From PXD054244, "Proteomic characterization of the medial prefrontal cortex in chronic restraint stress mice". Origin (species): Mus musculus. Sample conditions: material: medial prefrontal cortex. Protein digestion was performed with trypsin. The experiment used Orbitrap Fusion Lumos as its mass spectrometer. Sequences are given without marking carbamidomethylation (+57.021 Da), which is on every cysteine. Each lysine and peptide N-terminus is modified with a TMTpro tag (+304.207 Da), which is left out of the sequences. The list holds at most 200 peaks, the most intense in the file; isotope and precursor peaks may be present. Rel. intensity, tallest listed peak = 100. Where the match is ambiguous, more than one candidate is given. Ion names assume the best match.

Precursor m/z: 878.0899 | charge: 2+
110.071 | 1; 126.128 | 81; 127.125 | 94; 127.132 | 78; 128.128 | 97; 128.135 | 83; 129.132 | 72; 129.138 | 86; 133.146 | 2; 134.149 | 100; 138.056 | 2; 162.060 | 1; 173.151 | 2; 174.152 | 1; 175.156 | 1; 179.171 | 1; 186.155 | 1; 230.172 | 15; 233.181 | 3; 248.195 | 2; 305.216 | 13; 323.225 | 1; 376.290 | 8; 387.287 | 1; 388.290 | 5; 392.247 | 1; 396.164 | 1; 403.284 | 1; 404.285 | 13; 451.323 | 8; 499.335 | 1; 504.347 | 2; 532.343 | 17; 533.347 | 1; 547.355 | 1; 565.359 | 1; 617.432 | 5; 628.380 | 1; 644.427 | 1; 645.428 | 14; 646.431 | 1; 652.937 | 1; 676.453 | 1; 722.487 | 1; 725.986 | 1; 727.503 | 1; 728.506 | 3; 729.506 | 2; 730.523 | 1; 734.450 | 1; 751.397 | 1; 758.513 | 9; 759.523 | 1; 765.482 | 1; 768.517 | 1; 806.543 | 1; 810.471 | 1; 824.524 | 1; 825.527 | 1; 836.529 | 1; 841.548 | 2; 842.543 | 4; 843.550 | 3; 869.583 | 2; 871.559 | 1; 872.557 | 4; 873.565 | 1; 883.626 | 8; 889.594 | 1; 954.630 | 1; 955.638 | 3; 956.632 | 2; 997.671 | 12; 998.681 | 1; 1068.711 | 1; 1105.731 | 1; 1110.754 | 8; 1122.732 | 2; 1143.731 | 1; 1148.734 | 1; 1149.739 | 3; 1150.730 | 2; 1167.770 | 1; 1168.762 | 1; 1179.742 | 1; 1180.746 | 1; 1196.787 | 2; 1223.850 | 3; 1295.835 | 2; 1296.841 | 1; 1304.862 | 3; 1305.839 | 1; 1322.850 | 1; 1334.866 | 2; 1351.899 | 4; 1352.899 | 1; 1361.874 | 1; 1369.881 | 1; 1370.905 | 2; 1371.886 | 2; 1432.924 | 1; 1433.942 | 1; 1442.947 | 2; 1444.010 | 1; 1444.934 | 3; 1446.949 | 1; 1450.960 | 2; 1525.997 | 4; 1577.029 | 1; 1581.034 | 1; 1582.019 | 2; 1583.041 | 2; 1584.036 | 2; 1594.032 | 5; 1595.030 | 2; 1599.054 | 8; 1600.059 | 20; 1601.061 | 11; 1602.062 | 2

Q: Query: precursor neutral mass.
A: Mass (neutral) 1754.165 Da, computed as (m/z − 1.00728) × 2.

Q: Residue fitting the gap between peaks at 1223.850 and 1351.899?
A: Observed 128.049, residue mass 128.059, matched to glutamine (Q).

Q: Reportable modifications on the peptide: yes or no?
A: No, there is none to report.

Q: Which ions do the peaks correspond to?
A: 126.128 is reporter; 127.125 is reporter; 127.132 is reporter; 128.128 is reporter; 128.135 is reporter; 129.132 is reporter; 129.138 is reporter; 133.146 is reporter; 134.149 is reporter; 305.216 is whole tag; 376.290 is a1; 404.285 is b1; 451.323 is y1; 504.347 is a2; 532.343 is b2; 533.347 is b2 M+1; 547.355 is NK internal; 617.432 is a3; 644.427 is b6-NH3++; 645.428 is b3; 646.431 is b3 M+1; 652.937 is b6++; 676.453 is y6++; 730.523 is a4; 758.513 is b4; 759.523 is b4 M+1; 869.583 is precursor-NH3++; 872.557 is b5; 873.565 is b5 M+1; 883.626 is y2; 997.671 is y3; 998.681 is y3 M+1; 1110.754 is y4; 1223.850 is y5; 1304.862 is b6; 1334.866 is y6-NH3; 1351.899 is y6; 1352.899 is y6 M+1

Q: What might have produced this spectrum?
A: VQIINKK
Assignment confidence: high

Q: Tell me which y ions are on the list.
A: y1, y2, y3, y4, y5 and y6.

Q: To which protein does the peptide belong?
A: Microtubule-associated protein tau (Mapt, P10637), residues 567 to 573 (shared; other genes: 1).